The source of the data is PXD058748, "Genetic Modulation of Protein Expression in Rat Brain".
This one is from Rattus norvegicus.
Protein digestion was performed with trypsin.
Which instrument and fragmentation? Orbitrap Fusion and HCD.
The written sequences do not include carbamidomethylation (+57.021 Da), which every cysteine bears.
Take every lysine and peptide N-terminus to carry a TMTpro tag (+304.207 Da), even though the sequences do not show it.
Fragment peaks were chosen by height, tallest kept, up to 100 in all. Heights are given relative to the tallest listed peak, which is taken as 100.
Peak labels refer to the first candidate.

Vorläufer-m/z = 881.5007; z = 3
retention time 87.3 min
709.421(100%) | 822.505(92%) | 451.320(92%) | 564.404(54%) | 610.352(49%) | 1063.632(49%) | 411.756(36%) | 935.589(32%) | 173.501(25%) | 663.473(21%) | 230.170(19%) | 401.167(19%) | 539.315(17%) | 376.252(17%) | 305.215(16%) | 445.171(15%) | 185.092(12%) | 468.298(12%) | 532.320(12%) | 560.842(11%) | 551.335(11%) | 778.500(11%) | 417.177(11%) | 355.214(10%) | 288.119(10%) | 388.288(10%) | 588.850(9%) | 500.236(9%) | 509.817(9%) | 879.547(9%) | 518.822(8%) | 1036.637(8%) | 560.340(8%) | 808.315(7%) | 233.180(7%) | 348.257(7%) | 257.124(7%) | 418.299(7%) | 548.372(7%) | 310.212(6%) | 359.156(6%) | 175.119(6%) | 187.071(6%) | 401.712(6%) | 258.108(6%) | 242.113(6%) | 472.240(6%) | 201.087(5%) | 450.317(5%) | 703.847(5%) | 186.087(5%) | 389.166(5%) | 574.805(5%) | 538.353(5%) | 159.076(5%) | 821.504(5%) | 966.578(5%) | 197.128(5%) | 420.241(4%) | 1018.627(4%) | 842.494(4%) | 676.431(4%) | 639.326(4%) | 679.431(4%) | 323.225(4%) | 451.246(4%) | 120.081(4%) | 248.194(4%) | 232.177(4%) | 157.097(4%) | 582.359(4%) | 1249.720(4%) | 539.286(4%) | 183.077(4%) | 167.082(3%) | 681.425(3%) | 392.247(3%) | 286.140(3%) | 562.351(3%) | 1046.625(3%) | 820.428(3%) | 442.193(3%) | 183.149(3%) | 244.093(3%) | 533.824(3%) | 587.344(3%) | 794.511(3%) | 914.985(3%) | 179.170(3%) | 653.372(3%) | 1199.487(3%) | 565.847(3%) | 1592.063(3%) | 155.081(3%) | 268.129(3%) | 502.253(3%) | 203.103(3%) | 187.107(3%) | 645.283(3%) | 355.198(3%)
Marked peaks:
- 709.421: b4
- 822.505: b5
- 451.320: y1
- 564.404: y2
- 610.352: b3
- 1063.632: y7
- 935.589: b6
- 663.473: y3
- 401.167: internal-PSTD
- 539.315: b2
- 376.252: b1
- 305.215: intact tag
- 185.092: internal-PS
- 532.320: y7++
- 778.500: y4
- 288.119: internal-TGE
- 500.236: internal-PSTDV
- 879.547: y5
- 1036.637: b7
- 348.257: a1
- 257.124: internal-AGQ
- 359.156: internal-TGEA
- 187.071: internal-GE
- 258.108: internal-GEA
- 201.087: internal-EA
- 186.087: internal-GQ
- 389.166: internal-TTGE
- 159.076: internal-TG
- 966.578: y6
- 1018.627: b7-H2O
- 157.097: internal-PS-CO
- 582.359: a3
- 183.077: internal-EA-H2O
- 167.082: internal-PS-H2O
- 681.425: a4
- 286.140: internal-PST
- 587.344: y8-H2O++
- 794.511: a5
- 268.129: internal-PST-H2O
- 203.103: internal-TT
Plausible peptides:
* AYAVLLTTGEAGQPSTDVLK - very high
Error: -0.8 ppm | Intensity explained: 65% | Backbone bonds with an ion: 14 of 19 | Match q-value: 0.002 | Order not fixed by the main ion series: T8-Q13